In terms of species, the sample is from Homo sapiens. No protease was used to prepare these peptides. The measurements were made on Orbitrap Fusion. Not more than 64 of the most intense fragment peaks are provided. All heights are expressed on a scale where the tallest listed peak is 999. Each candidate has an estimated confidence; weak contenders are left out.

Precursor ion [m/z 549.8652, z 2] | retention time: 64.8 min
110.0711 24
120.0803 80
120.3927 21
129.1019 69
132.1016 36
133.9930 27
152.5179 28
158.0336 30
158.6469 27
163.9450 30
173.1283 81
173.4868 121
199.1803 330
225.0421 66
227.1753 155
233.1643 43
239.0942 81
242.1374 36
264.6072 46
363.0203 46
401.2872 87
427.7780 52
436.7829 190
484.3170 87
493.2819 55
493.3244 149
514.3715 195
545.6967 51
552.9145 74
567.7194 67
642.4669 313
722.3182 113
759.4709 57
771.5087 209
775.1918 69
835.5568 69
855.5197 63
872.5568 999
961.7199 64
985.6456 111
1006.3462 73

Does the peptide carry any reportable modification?
Negative.

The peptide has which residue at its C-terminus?
Leucine or isoleucine (L/I)

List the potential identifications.
LLTEKLLRL (0.99)

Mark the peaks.
132.10,y1
199.18,a2
227.18,b2
401.29,y3
427.78,y7-H2O++
436.78,y7++
484.32,b8++
493.32,y8++
514.37,y4
642.47,y5
771.51,y6
872.56,y7
985.65,y8

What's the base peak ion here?
m/z 872.5568 = y7; the last 7 residues (TEKLLRL), charge 1+.

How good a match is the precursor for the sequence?
With a calculated m/z of 549.8659, the error comes to -1.3 ppm.

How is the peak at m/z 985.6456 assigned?
At m/z 985.6456 the ion is y8, which denotes the last 8 residues (LTEKLLRL), charge 1+.